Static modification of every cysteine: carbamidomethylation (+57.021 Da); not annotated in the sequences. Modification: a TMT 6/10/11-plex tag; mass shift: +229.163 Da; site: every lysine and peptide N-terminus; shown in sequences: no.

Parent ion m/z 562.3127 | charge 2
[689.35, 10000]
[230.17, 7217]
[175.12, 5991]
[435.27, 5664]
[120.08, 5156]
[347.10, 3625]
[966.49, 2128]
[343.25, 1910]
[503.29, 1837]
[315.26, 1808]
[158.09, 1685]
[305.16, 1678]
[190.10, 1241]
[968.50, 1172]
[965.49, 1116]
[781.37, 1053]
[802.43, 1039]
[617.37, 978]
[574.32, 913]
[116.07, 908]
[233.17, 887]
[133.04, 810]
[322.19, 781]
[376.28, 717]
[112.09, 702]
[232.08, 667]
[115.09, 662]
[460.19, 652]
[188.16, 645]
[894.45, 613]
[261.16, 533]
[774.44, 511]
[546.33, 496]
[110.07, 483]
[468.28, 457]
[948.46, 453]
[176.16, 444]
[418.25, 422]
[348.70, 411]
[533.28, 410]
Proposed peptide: ICADLFR (0.50); LCADLFR (0.50)
Observed mass: 1122.611 Da
Fragment matches, assuming the first: 689.35 b4 | 230.17 whole tag | 175.12 y1 | 435.27 y3 | 120.08 imm F | 347.10 internal CAD | 343.25 b1 | 503.29 b2 | 315.26 a1 | 158.09 y1-NH3 | 305.16 y2-NH3 | 781.37 y6 | 802.43 b5 | 574.32 b3 | 233.17 internal LF-CO | 133.04 imm C(cam) | 322.19 y2 | 112.09 imm R-NH3 | 232.08 internal CA | 460.19 internal CADL | 261.16 internal LF | 774.44 a5 | 546.33 a3 | 418.25 y3-NH3 | 533.28 y4-NH3

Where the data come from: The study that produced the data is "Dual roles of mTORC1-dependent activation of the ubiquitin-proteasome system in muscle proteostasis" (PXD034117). The sample was sourced from Mus musculus. The sample: material: skeletal muscle. Enzymatic digestion was performed using trypsin. MS used: Q Exactive HF.